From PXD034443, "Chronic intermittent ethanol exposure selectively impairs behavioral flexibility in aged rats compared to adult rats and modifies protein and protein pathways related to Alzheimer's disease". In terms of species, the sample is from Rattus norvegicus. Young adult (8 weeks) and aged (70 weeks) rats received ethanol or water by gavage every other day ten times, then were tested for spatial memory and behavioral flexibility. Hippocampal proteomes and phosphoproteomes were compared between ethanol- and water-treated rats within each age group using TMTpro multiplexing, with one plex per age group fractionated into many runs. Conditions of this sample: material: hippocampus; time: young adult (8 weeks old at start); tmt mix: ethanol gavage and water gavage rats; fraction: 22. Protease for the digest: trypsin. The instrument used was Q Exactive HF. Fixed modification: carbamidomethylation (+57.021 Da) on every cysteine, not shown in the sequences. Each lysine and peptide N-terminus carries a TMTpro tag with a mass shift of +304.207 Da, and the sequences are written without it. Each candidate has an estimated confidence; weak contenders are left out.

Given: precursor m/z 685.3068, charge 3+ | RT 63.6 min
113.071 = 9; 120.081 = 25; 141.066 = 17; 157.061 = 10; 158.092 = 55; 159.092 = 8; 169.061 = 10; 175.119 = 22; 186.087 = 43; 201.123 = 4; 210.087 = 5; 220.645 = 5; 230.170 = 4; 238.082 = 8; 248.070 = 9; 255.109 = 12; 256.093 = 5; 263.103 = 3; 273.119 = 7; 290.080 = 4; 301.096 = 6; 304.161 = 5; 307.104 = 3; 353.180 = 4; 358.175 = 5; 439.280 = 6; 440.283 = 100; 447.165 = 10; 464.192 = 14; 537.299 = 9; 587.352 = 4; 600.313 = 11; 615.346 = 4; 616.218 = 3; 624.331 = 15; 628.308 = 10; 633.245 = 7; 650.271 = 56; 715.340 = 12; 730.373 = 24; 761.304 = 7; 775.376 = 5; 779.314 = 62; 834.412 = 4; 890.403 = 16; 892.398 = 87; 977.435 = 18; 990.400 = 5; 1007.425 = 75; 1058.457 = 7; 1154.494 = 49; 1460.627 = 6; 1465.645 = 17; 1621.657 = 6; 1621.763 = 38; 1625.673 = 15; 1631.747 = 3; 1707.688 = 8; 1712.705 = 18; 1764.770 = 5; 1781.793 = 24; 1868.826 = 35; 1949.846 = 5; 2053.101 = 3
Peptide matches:
* NASCYFDIEWCER, very high
Mods: only the fixed ones | Theoretical neutral mass: 2052.8994 Da | Error: -0.4 ppm | Intensity explained: 46% | Bond coverage: 8 of 12 | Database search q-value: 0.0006 | Measured neutral mass: 2052.899 Da
Peak annotations:
120.081  Imm-F
158.092  y1-17
159.092  Imm-W
175.119  y1
248.070  SC internal
263.103  FD internal
290.080  CE internal
304.161  y2
447.165  y3-17
464.192  y3
633.245  y4-17
650.271  y4
761.304  y5-18
779.314  y5
892.398  y6
990.400  y7-17
1007.425  y7
1154.494  y8